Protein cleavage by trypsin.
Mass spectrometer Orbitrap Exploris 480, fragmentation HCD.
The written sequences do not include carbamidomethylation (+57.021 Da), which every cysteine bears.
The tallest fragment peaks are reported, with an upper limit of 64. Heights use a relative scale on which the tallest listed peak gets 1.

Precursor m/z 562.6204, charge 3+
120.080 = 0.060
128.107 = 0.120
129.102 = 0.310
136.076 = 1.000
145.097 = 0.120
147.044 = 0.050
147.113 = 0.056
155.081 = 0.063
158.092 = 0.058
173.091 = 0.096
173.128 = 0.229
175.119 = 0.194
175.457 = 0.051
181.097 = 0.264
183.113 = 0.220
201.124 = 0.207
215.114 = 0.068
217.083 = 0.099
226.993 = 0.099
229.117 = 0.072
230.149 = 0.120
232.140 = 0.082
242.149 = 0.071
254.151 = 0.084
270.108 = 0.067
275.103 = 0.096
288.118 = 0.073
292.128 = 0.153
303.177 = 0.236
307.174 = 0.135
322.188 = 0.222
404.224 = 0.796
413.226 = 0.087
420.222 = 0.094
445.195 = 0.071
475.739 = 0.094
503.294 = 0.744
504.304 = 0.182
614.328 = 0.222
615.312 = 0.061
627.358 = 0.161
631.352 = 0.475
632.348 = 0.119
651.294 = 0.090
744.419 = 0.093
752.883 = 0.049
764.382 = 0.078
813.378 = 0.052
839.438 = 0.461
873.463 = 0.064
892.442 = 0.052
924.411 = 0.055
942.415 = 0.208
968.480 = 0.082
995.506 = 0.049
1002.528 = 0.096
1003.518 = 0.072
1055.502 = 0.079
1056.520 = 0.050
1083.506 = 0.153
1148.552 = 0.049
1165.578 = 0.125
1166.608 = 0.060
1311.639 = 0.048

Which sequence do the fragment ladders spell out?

The neutral mass calculated from the precursor m/z 562.6204 and charge 3+ is 1684.839 Da.

y-ion ladder, read starting at the C-terminus, from H2O plus a proton (19.018):
y1 175.119: +156.101 = R
y2 232.140: +57.021 = G
y3 303.177: +71.037 = A
y4 404.224: +101.047 = T
y5 503.294: +99.070 = V
y6 631.352: +128.058 = Q
y? 1002.528: +371.176 = an unresolved gap
y? 1165.578: +163.050 = Y
Delta (MH+ - last y): 520.27 = an unresolved gap

Here is the b series, read from the N-terminus and starting from a proton (1.007):
b2 292.128: +291.121 = a mass that would fit Q + Y
b? 813.378: +521.250 = an unresolved gap
b? 942.415: +129.037 = E
b? 1055.502: +113.087 = L/I

Joining the ladders at b 292.128 and y 1165.578: 229.15 = a mass that would fit K + T
Joining the ladders at b 813.378 and y 1002.528: 129.05 = E

These singly charged ions give only part of the sequence: <gap 291.121><gap 229.15>YEELQVTAGR. Read L as L or I.

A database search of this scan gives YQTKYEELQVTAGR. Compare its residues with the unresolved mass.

291.121: YQ, 291.122 by calculation
229.15: TK, 229.143 by calculation
Total: 1684.842 Da calculated, 1684.839 Da from the precursor.

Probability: 99%
Annotated peaks: 175.119 -> y1, 232.140 -> y2, 303.177 -> y3, 404.224 -> y4, 503.294 -> y5, 631.352 -> y6, 1002.528 -> y9, 1165.578 -> y10, 292.128 -> b2, 813.378 -> b6, 942.415 -> b7, 1055.502 -> b8, 158.092 -> y1-NH3, 215.114 -> y2-NH3, 614.328 -> y6-NH3, 307.174 -> y6-H2O 2+, 1148.552 -> y10-NH3, 752.883 -> y13-H2O 2+, 275.103 -> b2-NH3, 924.411 -> b7-H2O, 145.097 -> internal-TA-CO, 155.081 -> internal-TA-H2O, 173.091 -> internal-TA, 173.128 -> internal-VT-CO, 183.113 -> internal-VT-H2O, 201.124 -> internal-VT, 230.149 -> internal-TK, 242.149 -> internal-LQ, 136.076 -> imm Y